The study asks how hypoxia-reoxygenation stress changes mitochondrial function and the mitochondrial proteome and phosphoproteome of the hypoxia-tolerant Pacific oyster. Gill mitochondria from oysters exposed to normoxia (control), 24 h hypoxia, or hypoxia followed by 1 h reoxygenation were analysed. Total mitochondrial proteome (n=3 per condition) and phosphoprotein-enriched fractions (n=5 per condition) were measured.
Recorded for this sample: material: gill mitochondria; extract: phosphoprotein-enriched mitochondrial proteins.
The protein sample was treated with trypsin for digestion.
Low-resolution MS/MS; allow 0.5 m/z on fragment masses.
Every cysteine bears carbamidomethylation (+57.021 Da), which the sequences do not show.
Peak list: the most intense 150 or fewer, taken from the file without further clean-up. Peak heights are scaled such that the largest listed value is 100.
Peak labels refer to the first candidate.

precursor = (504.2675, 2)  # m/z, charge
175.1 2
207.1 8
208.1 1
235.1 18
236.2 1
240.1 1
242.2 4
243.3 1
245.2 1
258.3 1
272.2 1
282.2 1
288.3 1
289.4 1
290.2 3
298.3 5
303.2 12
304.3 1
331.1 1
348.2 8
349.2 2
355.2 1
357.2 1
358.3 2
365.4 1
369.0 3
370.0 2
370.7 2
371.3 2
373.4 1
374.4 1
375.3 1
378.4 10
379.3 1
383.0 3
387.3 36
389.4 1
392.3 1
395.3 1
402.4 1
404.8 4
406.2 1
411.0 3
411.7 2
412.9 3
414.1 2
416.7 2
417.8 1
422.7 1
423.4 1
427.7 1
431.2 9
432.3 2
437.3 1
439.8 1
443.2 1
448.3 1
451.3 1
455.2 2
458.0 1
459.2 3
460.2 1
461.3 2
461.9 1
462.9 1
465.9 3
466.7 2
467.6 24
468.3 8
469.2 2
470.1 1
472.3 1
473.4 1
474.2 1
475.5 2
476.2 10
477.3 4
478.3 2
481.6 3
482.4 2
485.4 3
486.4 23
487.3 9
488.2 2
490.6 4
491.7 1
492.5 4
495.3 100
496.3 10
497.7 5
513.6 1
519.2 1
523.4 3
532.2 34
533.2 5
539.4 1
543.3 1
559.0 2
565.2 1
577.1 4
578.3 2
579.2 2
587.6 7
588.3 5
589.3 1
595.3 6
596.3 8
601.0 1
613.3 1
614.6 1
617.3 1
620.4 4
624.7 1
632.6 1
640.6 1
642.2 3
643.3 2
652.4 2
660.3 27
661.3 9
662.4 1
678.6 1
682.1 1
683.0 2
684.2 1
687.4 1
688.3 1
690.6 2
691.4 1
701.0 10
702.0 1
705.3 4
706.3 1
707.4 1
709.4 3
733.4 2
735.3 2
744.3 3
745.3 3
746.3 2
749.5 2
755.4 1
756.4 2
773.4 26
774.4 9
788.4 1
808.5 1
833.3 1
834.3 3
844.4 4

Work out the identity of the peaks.
175.1 (y1 +R); 303.2 (y2 +Q); 431.2 (y3 +Q); 532.2 (y4 +T); 660.3 (y5 +Q); 773.4 (y6 +L); 387.3 (y6²⁺); 844.4 (y7 +A); 235.1 (b2 +YA); 348.2 (b3 +L); 476.2 (b4 +Q); 705.3 (b6 +TQ); 642.2 (y5-H2O); 378.4 (y6-H2O²⁺); 459.2 (b4-NH3); 207.1 (a2); 495.3 (prec-H2O²⁺); 432.3 (y3 M+1); 460.2 (b4-NH3 M+1); 477.3 (b4 M+1); 533.2 (y4 M+1); 661.3 (y5 M+1); 706.3 (b6 M+1); 774.4 (y6 M+1)

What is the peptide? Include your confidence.
YALQTQQR
Conf.: secure, 99%